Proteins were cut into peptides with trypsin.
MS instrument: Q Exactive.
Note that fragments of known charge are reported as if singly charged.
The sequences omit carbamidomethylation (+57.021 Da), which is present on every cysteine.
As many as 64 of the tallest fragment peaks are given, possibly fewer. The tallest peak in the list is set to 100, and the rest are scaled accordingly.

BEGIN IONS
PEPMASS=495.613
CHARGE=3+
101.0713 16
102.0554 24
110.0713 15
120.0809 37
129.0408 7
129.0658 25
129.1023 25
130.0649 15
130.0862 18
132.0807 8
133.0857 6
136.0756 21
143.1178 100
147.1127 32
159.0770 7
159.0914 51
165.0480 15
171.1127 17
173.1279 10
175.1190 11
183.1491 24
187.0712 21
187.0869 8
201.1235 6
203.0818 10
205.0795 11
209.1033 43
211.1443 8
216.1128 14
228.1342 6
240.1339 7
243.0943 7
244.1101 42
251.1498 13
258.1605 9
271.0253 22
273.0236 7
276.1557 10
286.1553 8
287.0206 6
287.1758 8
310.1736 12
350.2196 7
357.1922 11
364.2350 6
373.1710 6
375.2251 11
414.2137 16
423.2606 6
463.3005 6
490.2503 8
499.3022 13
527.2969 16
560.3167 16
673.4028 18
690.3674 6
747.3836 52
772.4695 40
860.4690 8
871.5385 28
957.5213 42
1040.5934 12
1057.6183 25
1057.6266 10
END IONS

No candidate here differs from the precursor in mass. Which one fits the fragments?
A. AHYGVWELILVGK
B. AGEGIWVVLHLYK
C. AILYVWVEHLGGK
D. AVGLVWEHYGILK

AGEGIWVVLHLYK, listed as B.

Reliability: 0.99
Fragment ions: 101.07: a2; 102.06: Imm-E; 110.07: Imm-H; 129.07: b2; 129.10: y1-H2O; 130.09: y1-NH3; 136.08: Imm-Y; 147.11: y1; 159.09: Imm-W; 310.17: y2; 350.22: int. VLH; 357.19: int. GIW; 364.24: int. LHL; 414.21: int. HLY; 423.26: y3; 463.30: int. VLHL; 527.30: int. LHLY; 560.32: y4; 673.40: y5; 772.47: y6; 871.54: y7; 1040.59: y8-NH3; 1057.62: y8